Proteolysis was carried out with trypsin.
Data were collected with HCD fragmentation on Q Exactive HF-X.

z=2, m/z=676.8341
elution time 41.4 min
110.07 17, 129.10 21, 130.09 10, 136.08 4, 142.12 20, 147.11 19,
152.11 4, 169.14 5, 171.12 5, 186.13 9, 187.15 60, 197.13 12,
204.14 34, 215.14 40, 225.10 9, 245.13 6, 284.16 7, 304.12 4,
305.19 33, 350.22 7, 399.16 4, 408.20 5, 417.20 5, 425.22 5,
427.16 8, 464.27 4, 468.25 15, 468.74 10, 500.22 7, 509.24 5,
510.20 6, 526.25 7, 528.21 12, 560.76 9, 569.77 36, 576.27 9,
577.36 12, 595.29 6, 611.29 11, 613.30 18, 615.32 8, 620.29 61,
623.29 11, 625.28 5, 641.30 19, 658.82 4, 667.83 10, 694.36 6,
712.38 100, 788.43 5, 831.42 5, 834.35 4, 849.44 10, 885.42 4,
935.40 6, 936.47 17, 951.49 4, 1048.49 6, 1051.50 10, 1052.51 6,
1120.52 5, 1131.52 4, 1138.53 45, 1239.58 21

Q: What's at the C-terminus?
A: Lysine, symbol K.

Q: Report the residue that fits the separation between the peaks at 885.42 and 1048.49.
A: Subtraction gives 163.07, which matches the residue mass of tyrosine (Y) (163.06).

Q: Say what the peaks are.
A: 712.38 is y6; 620.29 is y11^2; 187.15 is a2; 1138.53 is y10; 215.14 is b2; 569.77 is y10^2; 204.14 is y2; 305.19 is y3; 129.10 is y1-18; 1239.58 is y11; 641.30 is b6; 147.11 is y1; 613.30 is a6; 110.07 is imm H; 936.47 is y8; 468.25 is y4; 197.13 is b2-18; 611.29 is y11-18^2; 623.29 is b6-18; 667.83 is p-18^2; 849.44 is y7; 1051.50 is y9; 468.74 is y8^2; 130.09 is y1-17; 560.76 is y10-18^2; 186.13 is y2-18; 225.10 is internal SH; 427.16 is internal SDSH; 615.32 is y5; 284.16 is b3-18; 526.25 is y9^2; 694.36 is y6-18; 1048.49 is b9; 245.13 is internal PF; 831.42 is y7-18; 509.24 is internal PFYT; 1120.52 is y10-18; 408.20 is internal PFY; 417.20 is b4; 425.22 is y7^2; 885.42 is b8; 304.12 is internal TSD; 1131.52 is b10-18; 136.08 is imm Y

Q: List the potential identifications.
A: ITSDSHPFYTGK, 99%